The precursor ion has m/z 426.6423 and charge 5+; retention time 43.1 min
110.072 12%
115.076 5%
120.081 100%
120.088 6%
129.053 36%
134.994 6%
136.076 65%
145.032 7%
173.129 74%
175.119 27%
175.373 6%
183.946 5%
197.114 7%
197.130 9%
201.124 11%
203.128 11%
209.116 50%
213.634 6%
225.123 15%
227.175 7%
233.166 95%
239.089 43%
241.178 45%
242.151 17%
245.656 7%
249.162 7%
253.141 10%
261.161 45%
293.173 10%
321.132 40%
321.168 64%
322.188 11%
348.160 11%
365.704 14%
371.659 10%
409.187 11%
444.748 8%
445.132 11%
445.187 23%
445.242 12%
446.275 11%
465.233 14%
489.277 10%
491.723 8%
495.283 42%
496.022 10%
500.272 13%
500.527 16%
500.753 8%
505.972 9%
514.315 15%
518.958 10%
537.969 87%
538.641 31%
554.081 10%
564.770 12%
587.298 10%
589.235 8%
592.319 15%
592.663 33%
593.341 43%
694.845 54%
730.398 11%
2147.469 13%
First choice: IQLYGAYLRIHAHFTGLR, 99%
Modified residues: none
Theoretical neutral mass: 2128.1694 Da
Matched intensity: 33%
Bond coverage: 9 of 17
Organism: Homo sapiens
Observed mass: 2128.175 Da
Residues whose order the peaks leave open: I1-Q2, Y7-A12, T15-L17
Marked peaks: 120.08 -> imm F | 537.97 -> y14 3+ | 136.08 -> imm Y | 593.34 -> y5 | 495.28 -> y12 3+ | 175.12 -> y1 | 242.15 -> b2 | 592.32 -> y15 3+ | 225.12 -> b2-NH3 | 365.70 -> y6 2+ | 110.07 -> imm H | 730.40 -> y6 | 446.28 -> y4 | 322.19 -> internal IHA | 518.96 -> y13 3+

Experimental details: This one is from Homo sapiens. Digestion enzyme: trypsin. The experiment used HCD for fragmentation.